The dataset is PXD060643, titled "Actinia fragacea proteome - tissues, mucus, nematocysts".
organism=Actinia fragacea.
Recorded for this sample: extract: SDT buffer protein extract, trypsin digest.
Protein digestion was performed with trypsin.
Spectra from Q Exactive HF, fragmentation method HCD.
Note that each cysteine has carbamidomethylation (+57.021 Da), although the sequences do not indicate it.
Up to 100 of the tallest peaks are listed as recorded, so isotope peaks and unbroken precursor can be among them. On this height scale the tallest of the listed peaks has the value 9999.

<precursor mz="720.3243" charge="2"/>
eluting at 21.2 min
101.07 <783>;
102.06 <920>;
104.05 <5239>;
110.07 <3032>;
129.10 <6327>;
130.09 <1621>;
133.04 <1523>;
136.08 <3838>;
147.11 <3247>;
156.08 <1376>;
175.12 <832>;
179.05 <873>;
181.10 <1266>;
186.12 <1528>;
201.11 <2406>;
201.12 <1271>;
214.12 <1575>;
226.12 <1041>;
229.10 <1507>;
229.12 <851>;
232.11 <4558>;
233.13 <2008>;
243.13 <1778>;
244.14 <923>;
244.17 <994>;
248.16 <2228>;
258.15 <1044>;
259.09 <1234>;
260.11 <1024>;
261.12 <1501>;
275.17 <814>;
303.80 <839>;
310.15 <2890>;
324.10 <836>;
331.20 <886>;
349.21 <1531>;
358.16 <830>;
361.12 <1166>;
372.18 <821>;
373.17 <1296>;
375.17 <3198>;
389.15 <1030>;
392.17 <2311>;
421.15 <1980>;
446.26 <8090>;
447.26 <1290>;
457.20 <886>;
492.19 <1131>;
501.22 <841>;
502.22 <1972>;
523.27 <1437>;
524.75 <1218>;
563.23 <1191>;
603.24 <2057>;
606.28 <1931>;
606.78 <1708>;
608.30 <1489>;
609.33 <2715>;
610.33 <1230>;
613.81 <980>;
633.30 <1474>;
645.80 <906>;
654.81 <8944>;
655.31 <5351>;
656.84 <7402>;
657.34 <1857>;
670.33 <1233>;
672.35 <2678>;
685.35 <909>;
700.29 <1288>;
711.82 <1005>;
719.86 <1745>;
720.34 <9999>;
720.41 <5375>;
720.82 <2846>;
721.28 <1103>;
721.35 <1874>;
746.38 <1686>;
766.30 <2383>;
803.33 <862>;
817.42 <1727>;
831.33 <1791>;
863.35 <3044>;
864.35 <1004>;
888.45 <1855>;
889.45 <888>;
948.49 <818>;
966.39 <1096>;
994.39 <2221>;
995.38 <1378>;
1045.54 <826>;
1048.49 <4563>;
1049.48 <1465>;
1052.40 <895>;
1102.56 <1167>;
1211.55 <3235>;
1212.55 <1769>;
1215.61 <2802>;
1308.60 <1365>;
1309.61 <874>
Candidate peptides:
#1 MPYCAAHYPTTK [secure]
Mods: only the fixed ones
Elemental formula: C64H94N16O18S2
Theoretical neutral mass: 1438.6373 Da
Error: -2.3 ppm
Explained intensity: 52%
Backbone bonds with an ion: 11 of 11
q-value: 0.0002
Fragment assignments: M immonium = 104.05, H immonium = 110.07, y1-H2O = 129.10, y1-NH3 = 130.09, C(cam) immonium = 133.04, Y immonium = 136.08, y1 = 147.11, a2 = 201.11, b2 = 229.10, internal PY-CO = 233.13, y2 = 248.16, internal PY = 261.12, internal YC = 324.10, y3-H2O = 331.20, y3 = 349.21, b3 = 392.17, internal PYC = 421.15, y4 = 446.26, y4 isotope = 447.26, internal PYCA = 492.19, y9^2 = 524.75, internal PYCAA = 563.23, y10^2 = 606.28, y10^2 isotope = 606.78, y5 = 609.33, y5 isotope = 610.33, y11-H2O^2 = 645.80, y11^2 = 654.81, y11^2 isotope = 655.31, internal PYCAAH = 700.29, parent-NH3^2 = 711.82, y6 = 746.38, a7 = 803.33, y7 = 817.42, b7 = 831.33, y8 = 888.45, y8 isotope = 889.45, a8 = 966.39, b8 = 994.39, b8 isotope = 995.38, y9 = 1048.49, y9 isotope = 1049.48, y10 = 1211.55, y10 isotope = 1212.55, y11 = 1308.60, y11 isotope = 1309.61